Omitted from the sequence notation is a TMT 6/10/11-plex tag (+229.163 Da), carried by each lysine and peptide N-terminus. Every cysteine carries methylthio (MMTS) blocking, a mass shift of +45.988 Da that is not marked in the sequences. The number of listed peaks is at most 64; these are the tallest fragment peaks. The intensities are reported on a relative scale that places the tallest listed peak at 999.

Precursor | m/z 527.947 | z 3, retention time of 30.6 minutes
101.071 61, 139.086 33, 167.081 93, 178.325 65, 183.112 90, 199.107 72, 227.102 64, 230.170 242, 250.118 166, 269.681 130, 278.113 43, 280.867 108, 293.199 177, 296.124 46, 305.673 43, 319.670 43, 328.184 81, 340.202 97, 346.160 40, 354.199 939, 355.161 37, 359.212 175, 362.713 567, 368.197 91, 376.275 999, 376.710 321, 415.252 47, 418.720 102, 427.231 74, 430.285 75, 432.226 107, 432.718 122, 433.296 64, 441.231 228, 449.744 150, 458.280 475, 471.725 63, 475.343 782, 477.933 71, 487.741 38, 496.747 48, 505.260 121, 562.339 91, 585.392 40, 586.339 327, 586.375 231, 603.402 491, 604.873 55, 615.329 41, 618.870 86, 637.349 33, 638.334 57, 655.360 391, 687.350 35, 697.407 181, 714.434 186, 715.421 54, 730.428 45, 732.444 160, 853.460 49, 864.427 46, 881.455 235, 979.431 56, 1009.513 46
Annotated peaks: 376.28: y1; 475.34: y2; 603.40: y3; 732.44: y4; 415.25: y5^2+; 359.21: b1; 458.28: b2; 586.34: b3; 979.43: b6; 585.39: y3-18; 586.38: y3-17; 714.43: y4-18; 715.42: y4-17; 655.36: b4-98; 881.46: b6-98; 1009.51: b7-98; 430.29: a2; 199.11: int. PE-28; 227.10: int. PE; 355.16: int. PEQ; 101.07: Q immonium; 230.17: tag ion
Best match: EVQS(ph)PEQVK
Match confidence: 0.99
Modified residues: phosphorylation on S4
Formula: C60[13C]8H115N14[15N]2O24P
Explained intensity: 51%
Source protein: Bcl-2-associated transcription factor 1 (Bclaf1, Q8K019)
Residues: 491-499
Precursor neutral mass: 1580.819 Da
Order taken from the database: none

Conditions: The sample derives from Mus musculus. The proteins had been digested by trypsin. Instrument used: Orbitrap Fusion Lumos.